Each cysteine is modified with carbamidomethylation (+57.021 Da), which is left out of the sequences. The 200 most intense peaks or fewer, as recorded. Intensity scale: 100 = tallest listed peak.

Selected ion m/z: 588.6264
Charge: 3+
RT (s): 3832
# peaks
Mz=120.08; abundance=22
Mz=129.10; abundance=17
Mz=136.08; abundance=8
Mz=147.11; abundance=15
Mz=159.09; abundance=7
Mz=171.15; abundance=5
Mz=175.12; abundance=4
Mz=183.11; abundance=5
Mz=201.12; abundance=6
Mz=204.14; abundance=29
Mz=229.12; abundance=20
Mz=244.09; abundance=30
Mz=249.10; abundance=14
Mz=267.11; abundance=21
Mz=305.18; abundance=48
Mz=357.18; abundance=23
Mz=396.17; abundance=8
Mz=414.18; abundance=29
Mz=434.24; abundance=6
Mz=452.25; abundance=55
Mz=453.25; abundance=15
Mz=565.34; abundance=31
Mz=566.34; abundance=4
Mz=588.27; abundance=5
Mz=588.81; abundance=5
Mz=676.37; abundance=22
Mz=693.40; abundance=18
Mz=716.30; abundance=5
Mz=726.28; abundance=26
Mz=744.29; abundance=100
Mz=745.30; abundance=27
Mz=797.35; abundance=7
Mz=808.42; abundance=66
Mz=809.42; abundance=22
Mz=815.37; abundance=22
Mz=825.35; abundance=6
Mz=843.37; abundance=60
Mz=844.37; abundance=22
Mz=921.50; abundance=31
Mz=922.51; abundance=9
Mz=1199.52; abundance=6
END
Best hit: EHFSEGGVLDQLFTGK
Est. probability: 0.99
Backbone bonds with an ion: 11 of 15; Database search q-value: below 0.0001; Source protein: Hypothetical sulfate ABC transporter, sulfate-binding protein (BruAb1_1330, Q57CH1); Residues: 319-334; Organism: Brucella abortus; Measured neutral mass: 1762.857 Da; Order not fixed by the main ion series: E1-H2, S4-G7
Assignments:
147.11	y1 +K
204.14	y2 +G
305.18	y3 +T
452.25	y4 +F
565.34	y5 +L
693.40	y6 +Q
808.42	y7 +D
267.11	b2 +EH
414.18	b3 +F
744.29	b7
843.37	b8 +V
129.10	y1-18
434.24	y4-18
676.37	y6-17
249.10	b2-18
396.17	b3-18
726.28	b7-18
825.35	b8-18
716.30	a7
815.37	a8
201.12	int LD-28
229.12	int LD
244.09	int DQ
357.18	int LDQ
120.08	immonium F
453.25	y4 isotope
566.34	y5 isotope
745.30	b7 isotope
809.42	y7 isotope
844.37	b8 isotope

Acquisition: Source organism: Brucella abortus. Conditions of this sample: strain: 104-M; material: cells. Protease used: trypsin. Measurements were performed with Q Exactive as the instrument.